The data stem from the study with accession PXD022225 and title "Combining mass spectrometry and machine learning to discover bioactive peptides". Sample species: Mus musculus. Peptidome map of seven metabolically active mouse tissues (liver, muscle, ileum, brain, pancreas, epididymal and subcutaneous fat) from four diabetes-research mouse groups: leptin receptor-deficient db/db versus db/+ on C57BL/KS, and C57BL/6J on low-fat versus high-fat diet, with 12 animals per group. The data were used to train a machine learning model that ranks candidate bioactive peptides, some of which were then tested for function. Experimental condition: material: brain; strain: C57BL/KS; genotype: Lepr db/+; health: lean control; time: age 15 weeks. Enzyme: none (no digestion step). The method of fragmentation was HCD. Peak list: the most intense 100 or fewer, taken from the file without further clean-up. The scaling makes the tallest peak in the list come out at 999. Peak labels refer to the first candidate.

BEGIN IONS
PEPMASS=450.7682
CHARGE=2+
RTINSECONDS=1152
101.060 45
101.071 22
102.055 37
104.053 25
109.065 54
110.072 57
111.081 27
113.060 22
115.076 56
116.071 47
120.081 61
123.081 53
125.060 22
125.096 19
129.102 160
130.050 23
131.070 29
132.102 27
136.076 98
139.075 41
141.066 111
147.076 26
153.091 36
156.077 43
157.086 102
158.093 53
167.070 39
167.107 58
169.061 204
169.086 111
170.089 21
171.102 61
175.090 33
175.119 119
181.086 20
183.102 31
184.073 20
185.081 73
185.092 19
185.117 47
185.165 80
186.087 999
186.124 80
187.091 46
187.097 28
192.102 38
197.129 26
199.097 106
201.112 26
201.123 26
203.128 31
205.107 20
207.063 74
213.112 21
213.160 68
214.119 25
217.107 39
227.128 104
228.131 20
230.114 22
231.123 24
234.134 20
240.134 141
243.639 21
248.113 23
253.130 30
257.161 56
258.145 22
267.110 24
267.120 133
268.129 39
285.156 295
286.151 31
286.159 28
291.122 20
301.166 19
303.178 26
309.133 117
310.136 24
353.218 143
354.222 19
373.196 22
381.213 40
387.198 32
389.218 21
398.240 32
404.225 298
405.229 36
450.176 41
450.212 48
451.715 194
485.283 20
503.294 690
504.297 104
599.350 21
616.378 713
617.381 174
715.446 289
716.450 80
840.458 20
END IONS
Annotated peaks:
175.119: y1
303.178: y2
404.225: y3
503.294: y4
616.378: y5
715.446: y6
186.087: b2
285.156: b3
398.240: b4
286.151: y2-NH3
387.198: y3-NH3
485.283: y4-H2O
243.639: y4-NH3++
599.350: y5-NH3
169.061: b2-NH3
268.129: b3-NH3
381.213: b4-NH3
158.093: a2
257.161: a3
185.165: internal-VL-CO
186.124: internal-NV-CO
201.123: internal-VT
213.160: internal-VL
214.119: internal-NV
230.114: internal-TQ
101.071: Imm-Q
187.091: b2 13C
286.159: b3 13C
405.229: y3 13C
504.297: y4 13C
617.381: y5 13C
716.450: y6 13C
Leading candidate: ANVLVTQR
Match confidence: 99%
Alternative assignments: none
Precursor error: +3.3 ppm | Intensity explained: 58% | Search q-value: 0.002 | Protein match: DAZ-associated protein 2 (Dazap2, Q9DCP9) | Residues: 145-152 | Taxon: Mus musculus | Measured neutral mass: 899.522 Da